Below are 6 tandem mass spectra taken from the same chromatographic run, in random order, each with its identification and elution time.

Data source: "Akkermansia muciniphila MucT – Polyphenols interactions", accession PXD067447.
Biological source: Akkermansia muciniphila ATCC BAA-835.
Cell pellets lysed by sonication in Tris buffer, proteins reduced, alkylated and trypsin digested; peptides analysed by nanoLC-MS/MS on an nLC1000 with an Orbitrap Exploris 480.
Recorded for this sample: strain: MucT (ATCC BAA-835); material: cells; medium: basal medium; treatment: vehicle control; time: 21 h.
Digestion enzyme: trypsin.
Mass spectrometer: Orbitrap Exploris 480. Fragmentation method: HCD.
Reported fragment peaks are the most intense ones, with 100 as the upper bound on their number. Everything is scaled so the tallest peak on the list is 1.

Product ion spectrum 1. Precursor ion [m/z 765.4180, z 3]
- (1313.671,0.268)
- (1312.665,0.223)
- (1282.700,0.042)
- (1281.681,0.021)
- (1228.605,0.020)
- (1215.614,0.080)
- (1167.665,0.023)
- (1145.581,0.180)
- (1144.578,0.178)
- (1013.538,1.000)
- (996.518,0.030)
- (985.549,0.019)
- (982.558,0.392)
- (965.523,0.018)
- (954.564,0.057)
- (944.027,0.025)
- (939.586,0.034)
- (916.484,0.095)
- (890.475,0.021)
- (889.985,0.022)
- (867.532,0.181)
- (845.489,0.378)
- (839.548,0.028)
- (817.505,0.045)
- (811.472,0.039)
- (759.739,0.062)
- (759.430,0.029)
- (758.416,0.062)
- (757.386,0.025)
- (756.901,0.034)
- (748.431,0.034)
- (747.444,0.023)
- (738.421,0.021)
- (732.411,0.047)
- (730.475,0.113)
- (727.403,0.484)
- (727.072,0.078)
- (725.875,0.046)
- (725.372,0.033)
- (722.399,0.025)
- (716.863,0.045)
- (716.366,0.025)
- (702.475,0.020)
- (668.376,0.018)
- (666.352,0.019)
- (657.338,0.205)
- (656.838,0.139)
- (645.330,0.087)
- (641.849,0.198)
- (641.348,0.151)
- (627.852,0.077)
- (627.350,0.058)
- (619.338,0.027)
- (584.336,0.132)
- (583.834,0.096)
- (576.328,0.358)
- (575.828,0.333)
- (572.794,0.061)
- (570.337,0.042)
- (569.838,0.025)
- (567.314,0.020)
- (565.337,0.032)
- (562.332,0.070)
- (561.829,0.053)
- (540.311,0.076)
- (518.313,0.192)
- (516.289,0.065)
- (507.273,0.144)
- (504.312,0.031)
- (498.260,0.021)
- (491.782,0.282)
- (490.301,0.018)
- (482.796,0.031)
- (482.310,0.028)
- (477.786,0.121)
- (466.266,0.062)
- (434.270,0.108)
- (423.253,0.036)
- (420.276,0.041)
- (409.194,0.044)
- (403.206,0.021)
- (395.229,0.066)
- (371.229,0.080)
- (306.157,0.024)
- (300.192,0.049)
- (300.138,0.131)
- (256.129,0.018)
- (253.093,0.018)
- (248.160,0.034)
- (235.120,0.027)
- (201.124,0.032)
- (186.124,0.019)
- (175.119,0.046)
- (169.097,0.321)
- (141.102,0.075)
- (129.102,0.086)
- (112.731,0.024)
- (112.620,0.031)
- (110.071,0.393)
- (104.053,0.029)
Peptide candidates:
1. DHRPLLLHPAMPASIEINNR | 0.90
Fragment matches:
175.119: y1+
403.206: y3+
516.289: y4+
645.330: y5+
758.416: y6+
916.484: y8+
1013.538: y9+
507.273: y9++
1144.578: y10+
572.794: y10++
1215.614: y11+
1312.665: y12+
656.838: y12++
725.372: y13++
727.072: y19+++
253.093: b2+
409.194: b3+
732.411: b6+
423.253: b7++
982.558: b8+
491.782: b8++
540.311: b9++
575.828: b10++
1281.681: b11+
641.348: b11++
996.518: y9-NH3+
716.366: y13-H2O++
965.523: b8-NH3+
567.314: b10-NH3++
954.564: a8+
759.739: parent-NH3+++
141.102: int(PA-CO)
169.097: int(PA)
201.124: int(SI)
235.120: int(HP)
256.129: int(PAS)
300.138: int(PAM)
306.157: int(HPA)
104.053: imm(M)
110.071: imm(H)
576.328: b10++ iso1
641.849: b11++ iso1
657.338: y12++ iso1
725.875: y13++ iso1
1145.581: y10+ iso1
1313.671: y12+ iso1
RT (min): 26.9

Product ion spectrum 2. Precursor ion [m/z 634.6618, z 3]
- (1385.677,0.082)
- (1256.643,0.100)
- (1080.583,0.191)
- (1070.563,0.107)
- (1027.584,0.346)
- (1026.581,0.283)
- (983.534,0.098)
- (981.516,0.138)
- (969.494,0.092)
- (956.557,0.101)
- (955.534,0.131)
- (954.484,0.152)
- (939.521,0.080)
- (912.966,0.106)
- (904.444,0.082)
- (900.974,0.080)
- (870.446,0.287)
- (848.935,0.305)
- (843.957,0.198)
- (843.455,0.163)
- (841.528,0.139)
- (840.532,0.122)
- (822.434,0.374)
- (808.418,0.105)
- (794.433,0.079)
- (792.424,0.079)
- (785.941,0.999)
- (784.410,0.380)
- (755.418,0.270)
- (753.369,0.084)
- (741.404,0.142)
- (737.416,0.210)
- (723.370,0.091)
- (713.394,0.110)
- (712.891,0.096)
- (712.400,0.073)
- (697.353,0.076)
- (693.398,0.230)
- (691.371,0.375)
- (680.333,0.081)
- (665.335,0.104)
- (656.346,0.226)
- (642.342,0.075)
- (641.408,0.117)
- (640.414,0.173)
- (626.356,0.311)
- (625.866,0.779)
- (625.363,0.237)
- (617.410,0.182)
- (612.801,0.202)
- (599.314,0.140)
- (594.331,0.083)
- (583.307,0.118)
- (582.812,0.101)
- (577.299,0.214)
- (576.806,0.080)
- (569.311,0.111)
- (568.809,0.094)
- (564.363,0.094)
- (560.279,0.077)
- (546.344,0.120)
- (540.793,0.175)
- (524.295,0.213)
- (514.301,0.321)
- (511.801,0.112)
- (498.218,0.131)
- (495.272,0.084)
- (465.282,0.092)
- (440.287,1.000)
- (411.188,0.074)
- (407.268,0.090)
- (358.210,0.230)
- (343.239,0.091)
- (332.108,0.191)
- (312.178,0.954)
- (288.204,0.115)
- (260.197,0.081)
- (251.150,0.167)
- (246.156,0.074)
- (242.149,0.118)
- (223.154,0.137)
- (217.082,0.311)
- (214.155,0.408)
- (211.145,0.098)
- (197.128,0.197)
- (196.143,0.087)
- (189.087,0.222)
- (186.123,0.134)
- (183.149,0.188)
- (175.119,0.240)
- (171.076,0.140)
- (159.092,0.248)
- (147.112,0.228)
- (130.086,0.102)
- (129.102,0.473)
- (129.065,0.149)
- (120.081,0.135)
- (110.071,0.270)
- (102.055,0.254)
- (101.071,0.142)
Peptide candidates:
1. TDDPGEIYRTHPLFLK | 0.99
Fragment matches:
147.112: y1+
260.197: y2+
407.268: y3+
617.410: y5+
737.416: y12++
785.941: y13++
524.295: y13+++
843.455: y14++
900.974: y15++
217.082: b2+
332.108: b3+
129.102: y1-H2O+
130.086: y1-NH3+
189.087: a2+
102.055: imm(E)
110.071: imm(H)
120.081: imm(F)
843.957: y14++ iso1
RT (min): 28.2

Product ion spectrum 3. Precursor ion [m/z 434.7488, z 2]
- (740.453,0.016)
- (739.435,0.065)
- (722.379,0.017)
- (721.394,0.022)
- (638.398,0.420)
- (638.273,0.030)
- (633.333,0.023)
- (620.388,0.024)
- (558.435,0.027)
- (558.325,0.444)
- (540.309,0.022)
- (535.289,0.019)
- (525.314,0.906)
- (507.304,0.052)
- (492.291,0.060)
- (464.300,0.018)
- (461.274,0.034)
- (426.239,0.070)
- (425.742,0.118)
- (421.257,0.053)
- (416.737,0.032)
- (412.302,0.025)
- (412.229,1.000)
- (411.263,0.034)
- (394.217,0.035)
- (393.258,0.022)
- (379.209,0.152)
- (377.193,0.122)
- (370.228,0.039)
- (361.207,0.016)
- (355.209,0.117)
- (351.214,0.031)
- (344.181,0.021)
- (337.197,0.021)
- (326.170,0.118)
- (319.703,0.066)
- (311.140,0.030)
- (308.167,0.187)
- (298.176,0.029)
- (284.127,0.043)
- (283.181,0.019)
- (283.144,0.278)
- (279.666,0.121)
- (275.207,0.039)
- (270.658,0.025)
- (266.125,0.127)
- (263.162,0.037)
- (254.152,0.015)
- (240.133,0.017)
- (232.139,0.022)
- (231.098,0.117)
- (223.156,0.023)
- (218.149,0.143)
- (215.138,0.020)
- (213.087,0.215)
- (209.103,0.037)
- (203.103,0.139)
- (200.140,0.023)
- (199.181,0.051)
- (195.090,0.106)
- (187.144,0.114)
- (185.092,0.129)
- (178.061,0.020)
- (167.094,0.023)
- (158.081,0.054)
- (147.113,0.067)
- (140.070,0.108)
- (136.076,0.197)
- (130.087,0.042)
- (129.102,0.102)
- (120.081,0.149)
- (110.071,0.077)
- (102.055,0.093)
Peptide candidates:
1. ETIIGHAK | 0.99
Fragment matches:
147.113: y1+
218.149: y2+
355.209: y3+
412.229: y4+
525.314: y5+
263.162: y5++
638.398: y6+
319.703: y6++
370.228: y7++
231.098: b2+
344.181: b3+
722.379: b7+
129.102: y1-H2O+
130.087: y1-NH3+
200.140: y2-H2O+
337.197: y3-H2O+
394.217: y4-H2O+
213.087: b2-H2O+
633.333: b6-H2O+
102.055: a1+
203.103: a2+
425.742: parent-H2O++
426.239: parent-NH3++
187.144: int(TI-CO)
209.103: int(HA)
215.138: int(TI)
266.125: int(GHA)
379.209: int(IGHA)
421.257: int(IIGH)
110.071: imm(H)
RT (min): 9.0

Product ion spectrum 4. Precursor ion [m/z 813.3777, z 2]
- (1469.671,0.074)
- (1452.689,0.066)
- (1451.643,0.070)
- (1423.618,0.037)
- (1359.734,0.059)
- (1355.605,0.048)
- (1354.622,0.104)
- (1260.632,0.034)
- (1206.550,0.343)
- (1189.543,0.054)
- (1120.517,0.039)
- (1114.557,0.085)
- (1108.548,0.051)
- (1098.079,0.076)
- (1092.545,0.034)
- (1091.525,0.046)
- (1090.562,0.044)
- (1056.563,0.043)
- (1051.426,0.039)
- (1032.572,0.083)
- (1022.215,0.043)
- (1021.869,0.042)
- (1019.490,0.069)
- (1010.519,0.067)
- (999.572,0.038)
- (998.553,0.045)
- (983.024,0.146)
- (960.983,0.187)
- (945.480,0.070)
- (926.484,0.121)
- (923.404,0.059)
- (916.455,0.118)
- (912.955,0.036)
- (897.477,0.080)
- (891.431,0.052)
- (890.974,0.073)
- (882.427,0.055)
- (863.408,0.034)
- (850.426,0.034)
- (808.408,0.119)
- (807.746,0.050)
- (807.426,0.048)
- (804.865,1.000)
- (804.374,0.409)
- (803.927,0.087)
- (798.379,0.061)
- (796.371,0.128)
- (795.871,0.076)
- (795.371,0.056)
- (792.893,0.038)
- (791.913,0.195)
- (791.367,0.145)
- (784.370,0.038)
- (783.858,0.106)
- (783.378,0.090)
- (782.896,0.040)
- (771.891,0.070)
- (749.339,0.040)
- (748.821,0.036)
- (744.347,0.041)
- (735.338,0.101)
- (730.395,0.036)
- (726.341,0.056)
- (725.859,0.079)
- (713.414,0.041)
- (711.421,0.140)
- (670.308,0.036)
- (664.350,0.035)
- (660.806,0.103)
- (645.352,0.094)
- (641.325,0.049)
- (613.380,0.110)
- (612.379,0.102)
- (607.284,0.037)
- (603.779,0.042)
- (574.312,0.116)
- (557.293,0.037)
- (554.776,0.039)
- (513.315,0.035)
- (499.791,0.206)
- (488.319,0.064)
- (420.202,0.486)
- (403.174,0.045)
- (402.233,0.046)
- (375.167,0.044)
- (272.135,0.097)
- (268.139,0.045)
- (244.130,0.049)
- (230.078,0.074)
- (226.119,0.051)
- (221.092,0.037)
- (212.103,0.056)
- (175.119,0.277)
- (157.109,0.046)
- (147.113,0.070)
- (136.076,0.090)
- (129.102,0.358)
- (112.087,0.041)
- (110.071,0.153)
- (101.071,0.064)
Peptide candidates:
1. RDFSTHFSLDNMR | 0.99
Fragment matches:
175.119: y1+
420.202: y3+
735.338: y6+
882.427: y7+
1019.490: y8+
1120.517: y9+
1354.622: y11+
1469.671: y12+
272.135: b2+
607.284: b5+
744.347: b6+
1091.525: b9+
1206.550: b10+
603.779: b10++
660.806: b11++
1451.643: b12+
157.109: y1-H2O+
403.174: y3-NH3+
726.341: b6-H2O+
1189.543: b10-NH3+
804.374: parent-H2O++
804.865: parent-NH3++
110.071: imm(H)
112.087: imm(R-NH3)
RT (min): 25.3

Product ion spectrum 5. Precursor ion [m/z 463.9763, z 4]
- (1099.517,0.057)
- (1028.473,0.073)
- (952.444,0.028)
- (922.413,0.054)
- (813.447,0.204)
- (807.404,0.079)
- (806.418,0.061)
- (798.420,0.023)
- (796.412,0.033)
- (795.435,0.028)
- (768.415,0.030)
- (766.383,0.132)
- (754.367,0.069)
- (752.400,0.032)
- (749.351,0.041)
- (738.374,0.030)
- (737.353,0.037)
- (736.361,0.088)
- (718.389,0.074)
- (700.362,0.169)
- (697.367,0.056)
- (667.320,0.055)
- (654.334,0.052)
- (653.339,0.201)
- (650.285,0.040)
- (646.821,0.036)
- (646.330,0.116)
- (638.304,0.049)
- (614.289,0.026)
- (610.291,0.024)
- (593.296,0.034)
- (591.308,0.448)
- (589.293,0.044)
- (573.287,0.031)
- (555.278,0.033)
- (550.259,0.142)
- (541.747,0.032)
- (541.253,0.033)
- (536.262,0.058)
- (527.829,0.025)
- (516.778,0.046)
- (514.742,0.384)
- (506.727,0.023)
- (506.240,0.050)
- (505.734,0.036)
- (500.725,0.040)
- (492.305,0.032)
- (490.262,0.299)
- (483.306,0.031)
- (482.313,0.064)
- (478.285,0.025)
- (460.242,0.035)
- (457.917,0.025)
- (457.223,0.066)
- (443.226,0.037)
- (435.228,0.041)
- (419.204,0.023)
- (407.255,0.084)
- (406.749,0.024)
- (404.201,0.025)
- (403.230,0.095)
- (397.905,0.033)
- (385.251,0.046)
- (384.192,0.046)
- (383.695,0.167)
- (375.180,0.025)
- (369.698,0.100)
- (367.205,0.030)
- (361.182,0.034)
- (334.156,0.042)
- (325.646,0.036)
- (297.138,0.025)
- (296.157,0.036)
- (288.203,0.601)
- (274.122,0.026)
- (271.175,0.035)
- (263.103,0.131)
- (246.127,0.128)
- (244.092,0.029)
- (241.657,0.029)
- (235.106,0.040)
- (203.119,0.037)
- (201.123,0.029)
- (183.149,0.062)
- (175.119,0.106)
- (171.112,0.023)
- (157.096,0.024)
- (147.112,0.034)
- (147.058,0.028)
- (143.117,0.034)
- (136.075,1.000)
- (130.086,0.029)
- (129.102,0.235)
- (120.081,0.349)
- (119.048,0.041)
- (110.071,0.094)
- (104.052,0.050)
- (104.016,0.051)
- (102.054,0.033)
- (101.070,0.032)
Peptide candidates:
1. KTHNEGVFDAYTSDIR | 0.99
Fragment matches:
175.119: y1+
288.203: y2+
403.230: y3+
490.262: y4+
591.308: y5+
296.157: y5++
754.367: y6+
367.205: b3+
610.291: b5+
667.320: b6+
334.156: b6++
766.383: b7+
383.695: b7++
457.223: b8++
1028.473: b9+
514.742: b9++
1099.517: b10+
550.259: b10++
271.175: y2-NH3+
736.361: y6-H2O+
737.353: y6-NH3+
807.404: y7-H2O+
404.201: y7-H2O++
922.413: y8-H2O+
297.138: b5-NH3++
650.285: b6-NH3+
325.646: b6-NH3++
749.351: b7-NH3+
375.180: b7-NH3++
505.734: b9-H2O++
541.253: b10-H2O++
541.747: b10-NH3++
129.102: int(GV-CO)
157.096: int(GV)
235.106: int(AY)
244.092: int(NE)
263.103: int(FD)
102.054: imm(E)
110.071: imm(H)
120.081: imm(F)
136.075: imm(Y)
RT (min): 23.7

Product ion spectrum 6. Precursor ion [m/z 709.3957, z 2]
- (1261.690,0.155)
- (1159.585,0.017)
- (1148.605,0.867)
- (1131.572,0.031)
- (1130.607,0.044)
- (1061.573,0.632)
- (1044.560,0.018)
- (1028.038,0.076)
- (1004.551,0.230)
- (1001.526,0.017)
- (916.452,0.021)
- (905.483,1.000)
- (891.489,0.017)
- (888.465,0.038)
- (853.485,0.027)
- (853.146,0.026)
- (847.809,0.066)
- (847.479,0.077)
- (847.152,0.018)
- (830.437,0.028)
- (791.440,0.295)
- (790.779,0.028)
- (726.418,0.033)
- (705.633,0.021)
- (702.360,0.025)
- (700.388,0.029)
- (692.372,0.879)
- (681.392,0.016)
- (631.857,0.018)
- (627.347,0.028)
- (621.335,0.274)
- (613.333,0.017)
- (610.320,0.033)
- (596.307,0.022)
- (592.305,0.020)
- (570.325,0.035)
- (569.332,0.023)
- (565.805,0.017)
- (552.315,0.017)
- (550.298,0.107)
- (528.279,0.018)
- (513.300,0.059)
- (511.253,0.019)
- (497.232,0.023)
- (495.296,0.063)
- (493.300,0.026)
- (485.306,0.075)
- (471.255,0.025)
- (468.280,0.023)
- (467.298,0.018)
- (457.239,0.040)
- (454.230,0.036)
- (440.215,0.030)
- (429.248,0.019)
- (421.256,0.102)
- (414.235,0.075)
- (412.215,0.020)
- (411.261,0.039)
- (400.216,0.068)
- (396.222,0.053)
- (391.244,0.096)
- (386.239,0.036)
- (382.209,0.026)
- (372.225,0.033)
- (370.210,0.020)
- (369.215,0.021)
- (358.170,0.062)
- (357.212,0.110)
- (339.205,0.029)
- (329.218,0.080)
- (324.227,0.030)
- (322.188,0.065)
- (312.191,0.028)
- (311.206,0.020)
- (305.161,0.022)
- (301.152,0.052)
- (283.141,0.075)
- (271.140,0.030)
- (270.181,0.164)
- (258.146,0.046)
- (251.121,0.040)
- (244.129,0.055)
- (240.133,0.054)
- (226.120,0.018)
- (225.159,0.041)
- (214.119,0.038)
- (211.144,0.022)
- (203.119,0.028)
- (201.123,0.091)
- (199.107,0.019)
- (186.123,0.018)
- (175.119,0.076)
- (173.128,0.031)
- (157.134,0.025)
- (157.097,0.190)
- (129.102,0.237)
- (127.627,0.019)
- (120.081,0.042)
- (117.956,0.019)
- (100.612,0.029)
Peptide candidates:
1. GVLSGVNVAAEVFR | 0.99
Fragment matches:
175.119: y1+
322.188: y2+
421.256: y3+
550.298: y4+
621.335: y5+
692.372: y6+
791.440: y7+
396.222: y7++
905.483: y8+
1004.551: y9+
1061.573: y10+
1148.605: y11+
1261.690: y12+
157.097: b2+
270.181: b3+
357.212: b4+
414.235: b5+
513.300: b6+
627.347: b7+
726.418: b8+
305.161: y2-NH3+
1131.572: y11-NH3+
565.805: y11-H2O++
339.205: b4-H2O+
495.296: b6-H2O+
610.320: b7-NH3+
129.102: a2+
329.218: a4+
386.239: a5+
485.306: a6+
700.388: parent-H2O++
173.128: int(LS-CO)
186.123: int(VN-CO)
201.123: int(LS)
214.119: int(VN)
226.120: int(SGV-H2O)
240.133: int(LSG-H2O)
244.129: int(SGV)
258.146: int(LSG)
271.140: int(GVN)
358.170: int(SGVN)
370.210: int(GVNV)
120.081: imm(F)
RT (min): 38.7